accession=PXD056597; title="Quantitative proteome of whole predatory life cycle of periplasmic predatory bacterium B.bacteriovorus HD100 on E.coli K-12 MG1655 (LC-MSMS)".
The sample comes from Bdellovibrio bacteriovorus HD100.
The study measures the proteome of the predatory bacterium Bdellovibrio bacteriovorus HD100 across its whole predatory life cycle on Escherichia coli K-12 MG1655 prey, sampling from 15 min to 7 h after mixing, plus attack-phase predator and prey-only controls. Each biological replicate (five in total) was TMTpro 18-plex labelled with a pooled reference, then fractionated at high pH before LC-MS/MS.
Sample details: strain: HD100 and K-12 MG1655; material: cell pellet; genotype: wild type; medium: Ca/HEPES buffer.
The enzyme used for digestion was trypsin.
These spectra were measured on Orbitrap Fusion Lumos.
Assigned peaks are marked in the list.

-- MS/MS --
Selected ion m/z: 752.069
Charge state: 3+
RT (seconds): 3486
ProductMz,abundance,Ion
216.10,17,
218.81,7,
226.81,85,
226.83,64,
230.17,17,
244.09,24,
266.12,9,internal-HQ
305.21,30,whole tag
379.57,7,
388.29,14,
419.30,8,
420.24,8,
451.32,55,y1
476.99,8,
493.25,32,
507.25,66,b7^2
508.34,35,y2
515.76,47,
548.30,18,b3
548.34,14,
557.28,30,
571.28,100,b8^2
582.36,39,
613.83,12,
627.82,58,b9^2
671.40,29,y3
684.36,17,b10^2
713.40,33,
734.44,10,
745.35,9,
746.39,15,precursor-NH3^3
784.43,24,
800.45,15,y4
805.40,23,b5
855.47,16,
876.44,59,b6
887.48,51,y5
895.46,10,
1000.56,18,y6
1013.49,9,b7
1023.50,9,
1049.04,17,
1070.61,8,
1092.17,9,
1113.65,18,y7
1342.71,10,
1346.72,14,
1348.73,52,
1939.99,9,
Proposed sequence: [TMTpro]-AGDEQAHQLISEYGK[TMTpro]
Est. probability: 0.99
Modified residues: a TMTpro tag on the N-terminus and a TMTpro tag on K15; Chemical formula: C86[13C]14H158N22[15N]4O32; Matched intensity: 48%; Bonds covered: 11 of 14; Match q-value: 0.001; Protein: DNA mismatch repair protein MutL (mutL, Q6MMR0); Organism: Bdellovibrio bacteriovorus; Order not shown by the fragments: A1-D3, E4-Q5